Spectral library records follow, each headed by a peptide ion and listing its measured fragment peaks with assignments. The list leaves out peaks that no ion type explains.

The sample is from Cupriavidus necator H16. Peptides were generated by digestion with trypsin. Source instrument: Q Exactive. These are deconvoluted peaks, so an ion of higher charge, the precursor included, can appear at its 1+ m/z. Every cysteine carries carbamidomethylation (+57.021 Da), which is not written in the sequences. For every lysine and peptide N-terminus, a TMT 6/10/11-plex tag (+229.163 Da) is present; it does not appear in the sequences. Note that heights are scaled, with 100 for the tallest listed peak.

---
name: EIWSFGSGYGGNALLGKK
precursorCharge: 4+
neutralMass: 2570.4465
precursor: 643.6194
moz: [120.082, 136.077, 158.093, 159.093, 186.088, 230.172, 300.132, 359.215, 376.278, 472.299, 629.919, 658.380, 727.401, 745.410, 790.560, 892.481, 903.644, 949.497, 1016.730, 1087.767, 1093.557, 1201.809, 1315.850, 1478.918, 1535.935, 1622.969, 1679.988]
abundance: [100, 48, 5, 21, 5, 54, 5, 13, 58, 19, 12, 14, 19, 28, 33, 7, 45, 9, 33, 16, 11, 7, 61, 10, 9, 5, 11]
label: ["immonium F", "immonium Y", "int. NA-CO", "immonium W", "int. NA", "cleaved tag", "int. GGNA", "b1", "y1", "b2", "y8 2+", "b3", "b4-H2O", "b4", "y3", "b5", "y4", "b6", "y5", "y6", "b8", "y7", "y9", "y10", "y11", "y12", "y13"]
Confidence: very strong

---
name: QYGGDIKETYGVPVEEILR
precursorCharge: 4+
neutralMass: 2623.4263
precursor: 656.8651
moz: [102.056, 112.088, 136.077, 158.093, 169.135, 175.120, 197.130, 230.171, 259.094, 271.177, 288.204, 326.173, 358.231, 401.289, 455.216, 521.293, 530.333, 635.336, 659.374, 750.364, 758.442, 855.497, 1011.586, 1192.714, 1220.709, 1312.720, 1349.750, 1422.802, 1432.786, 1450.799, 1585.868, 1613.861, 1652.873, 1670.883, 1741.953, 1769.953]
abundance: [6, 4, 26, 7, 30, 34, 13, 42, 4, 6, 8, 6, 13, 7, 7, 6, 11, 5, 38, 29, 22, 100, 4, 6, 33, 84, 25, 8, 20, 27, 15, 21, 5, 87, 12, 11]
label: ["immonium E", "immonium R-NH3", "immonium Y", "y1-NH3", "int. VP-CO", "y1", "int. VP", "cleaved tag", "int. EE", "y2-NH3", "y2", "int. PVE", "b1", "y3", "int. PVEE", "b2", "y4", "b4", "y5", "b5", "y6", "y7", "y9", "a7", "b7", "parent 2+", "b8", "a9", "b9-H2O", "b9", "a10", "b10", "b11-H2O", "b11", "a12", "b12"]
Confidence: very strong

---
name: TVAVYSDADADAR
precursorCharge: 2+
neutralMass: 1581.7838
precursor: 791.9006
moz: [112.088, 136.076, 158.093, 175.120, 187.072, 229.130, 230.171, 246.157, 302.100, 303.224, 331.219, 402.293, 430.288, 432.222, 473.330, 501.325, 572.400, 600.393, 618.285, 763.457, 820.344, 965.516, 983.407, 1082.474, 1151.579, 1153.512, 1252.585, 1337.645]
abundance: [4, 8, 8, 21, 3, 7, 46, 100, 4, 10, 22, 5, 18, 20, 3, 29, 3, 23, 17, 11, 4, 12, 8, 4, 7, 10, 7, 9]
label: ["immonium R-NH3", "immonium Y", "y1-NH3", "y1", "int. DA", "y2-NH3", "cleaved tag", "y2", "int. DAD", "a1", "b1", "a2", "b2", "y4", "a3", "b3", "a4", "b4", "y6", "b5", "y8", "b7", "y9", "y10", "b9", "y11", "y12", "b11"]
Confidence: very strong

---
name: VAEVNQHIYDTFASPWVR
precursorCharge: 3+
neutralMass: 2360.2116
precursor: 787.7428
moz: [101.072, 110.072, 112.088, 120.082, 136.077, 158.093, 159.092, 175.120, 214.120, 223.157, 230.172, 243.110, 251.151, 256.146, 257.162, 284.142, 301.245, 329.240, 400.278, 501.325, 529.321, 540.295, 557.322, 610.379, 628.389, 644.354, 715.388, 742.433, 842.495, 862.459, 870.491, 945.504, 963.507, 979.556, 990.529, 1007.551, 1078.534, 1092.640, 1120.635, 1241.598, 1354.684, 1398.725, 1481.753]
abundance: [7, 100, 3, 16, 12, 4, 7, 23, 3, 6, 24, 3, 3, 4, 3, 8, 5, 9, 6, 3, 27, 8, 7, 3, 20, 6, 5, 29, 9, 7, 51, 6, 22, 15, 5, 27, 14, 3, 6, 41, 14, 4, 4]
label: ["immonium Q", "immonium H", "immonium R-NH3", "immonium F", "immonium Y", "y1-NH3", "immonium W", "y1", "int. VN", "int. HI-CO", "cleaved tag", "int. NQ", "int. HI", "int. PW-CO", "y2-NH3", "int. PW", "a1", "b1", "b2", "a3", "b3", "y4-NH3", "y4", "b4-H2O", "b4", "y5", "y6", "b5", "a6", "y7", "b6", "y8-H2O", "y8", "a7", "b7-NH3", "b7", "y9", "a8", "b8", "y10", "y11", "b10", "b11-H2O"]
Confidence: very strong

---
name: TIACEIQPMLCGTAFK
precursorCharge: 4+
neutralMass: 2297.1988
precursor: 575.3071
moz: [101.072, 102.056, 104.054, 120.082, 133.044, 201.107, 229.102, 230.171, 242.151, 262.177, 290.082, 331.219, 342.186, 376.277, 444.303, 515.341, 523.346, 594.383, 675.372, 695.430, 734.439, 752.452, 776.421, 804.414, 894.473, 912.483, 917.499, 1045.556]
abundance: [17, 28, 8, 57, 29, 32, 41, 48, 7, 7, 9, 17, 11, 98, 33, 58, 76, 36, 41, 8, 9, 26, 21, 100, 13, 18, 15, 12]
label: ["immonium Q", "immonium E", "immonium M", "immonium F", "immonium C(cam)", "int. PM-CO", "int. PM", "cleaved tag", "int. IQ", "y2 2+", "int. CE", "b1", "int. PML", "y1", "b2", "b3", "y2", "y3", "b4", "y4", "y5-H2O", "y5", "a5", "b5", "y6-H2O", "y6", "b6", "b7"]
Confidence: very strong